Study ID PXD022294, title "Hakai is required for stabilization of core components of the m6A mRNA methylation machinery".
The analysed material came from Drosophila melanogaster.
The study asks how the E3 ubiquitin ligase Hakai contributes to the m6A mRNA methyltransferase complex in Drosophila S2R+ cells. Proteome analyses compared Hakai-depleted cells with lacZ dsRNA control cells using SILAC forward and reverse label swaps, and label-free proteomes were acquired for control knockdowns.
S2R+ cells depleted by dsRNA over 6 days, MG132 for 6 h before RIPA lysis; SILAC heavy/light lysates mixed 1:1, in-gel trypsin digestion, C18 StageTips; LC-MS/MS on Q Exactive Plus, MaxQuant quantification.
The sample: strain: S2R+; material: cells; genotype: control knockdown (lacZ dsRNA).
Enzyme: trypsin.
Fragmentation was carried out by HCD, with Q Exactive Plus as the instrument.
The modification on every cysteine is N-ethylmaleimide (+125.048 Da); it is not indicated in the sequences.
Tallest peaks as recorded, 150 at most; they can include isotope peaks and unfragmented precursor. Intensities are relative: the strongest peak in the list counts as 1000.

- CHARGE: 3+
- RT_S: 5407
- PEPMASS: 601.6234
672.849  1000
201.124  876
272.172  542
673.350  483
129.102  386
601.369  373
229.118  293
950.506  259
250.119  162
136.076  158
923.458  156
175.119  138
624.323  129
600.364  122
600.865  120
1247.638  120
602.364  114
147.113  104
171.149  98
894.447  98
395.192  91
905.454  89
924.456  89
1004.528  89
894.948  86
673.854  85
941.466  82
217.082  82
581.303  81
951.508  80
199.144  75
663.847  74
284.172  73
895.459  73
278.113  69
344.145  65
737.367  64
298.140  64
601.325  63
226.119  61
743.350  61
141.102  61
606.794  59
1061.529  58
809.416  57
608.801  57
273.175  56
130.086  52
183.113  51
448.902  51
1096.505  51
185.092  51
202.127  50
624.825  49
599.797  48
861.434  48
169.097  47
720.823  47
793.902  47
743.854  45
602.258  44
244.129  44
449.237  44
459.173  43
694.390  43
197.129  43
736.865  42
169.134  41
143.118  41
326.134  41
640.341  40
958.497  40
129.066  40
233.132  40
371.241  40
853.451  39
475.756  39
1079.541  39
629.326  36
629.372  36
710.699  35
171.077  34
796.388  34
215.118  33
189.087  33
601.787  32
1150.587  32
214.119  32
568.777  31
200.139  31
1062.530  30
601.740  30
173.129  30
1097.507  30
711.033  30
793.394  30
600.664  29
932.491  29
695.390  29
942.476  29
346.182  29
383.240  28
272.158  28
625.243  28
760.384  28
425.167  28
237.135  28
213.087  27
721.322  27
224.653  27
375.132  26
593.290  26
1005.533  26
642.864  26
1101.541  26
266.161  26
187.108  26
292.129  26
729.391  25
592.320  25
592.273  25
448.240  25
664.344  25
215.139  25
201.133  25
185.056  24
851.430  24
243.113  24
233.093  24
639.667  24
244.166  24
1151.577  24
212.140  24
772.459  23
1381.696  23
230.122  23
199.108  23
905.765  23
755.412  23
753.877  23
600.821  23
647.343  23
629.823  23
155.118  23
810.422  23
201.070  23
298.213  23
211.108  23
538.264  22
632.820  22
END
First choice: DLDDPPAEPNVQEVHK
Match confidence: very high, 99%
Chemical formula: C77H119N21O29
Explained intensity: 47%
Backbone bonds with an ion: 12 of 15
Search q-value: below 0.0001
Annotated peaks:
ion	m/z
y12²⁺	672.849
a2	201.124
y12²⁺ 13C	673.350
y1-H2O	129.102
b2	229.118
y8	950.506
y11²⁺	624.323
y11	1247.638
y1	147.113
int(PPAE)	395.192
y12²⁺ 13C2	673.854
y8 13C	951.508
y12-H2O²⁺	663.847
y2	284.172
b3	344.145
int(PAE)	298.140
int(PA-CO)	141.102
y9-H2O	1061.529
y1-NH3	130.086
int(DP-CO)	185.092
a2 13C	202.127
y11²⁺ 13C	624.825
int(PA)	169.097
b4	459.173
b3-H2O	326.134
y5	640.341
y7	853.451
y8²⁺	475.756
y9	1079.541
y10	1150.587
int(NV)	214.119
y9-H2O 13C	1062.530
y8-H2O	932.491
y3	383.240
int(DDPP)	425.167
int(VH)	237.135
int(DP)	213.087
y2-H2O	266.161
y12-H2O²⁺ 13C	664.344
b2 13C	230.122
b2-H2O	211.108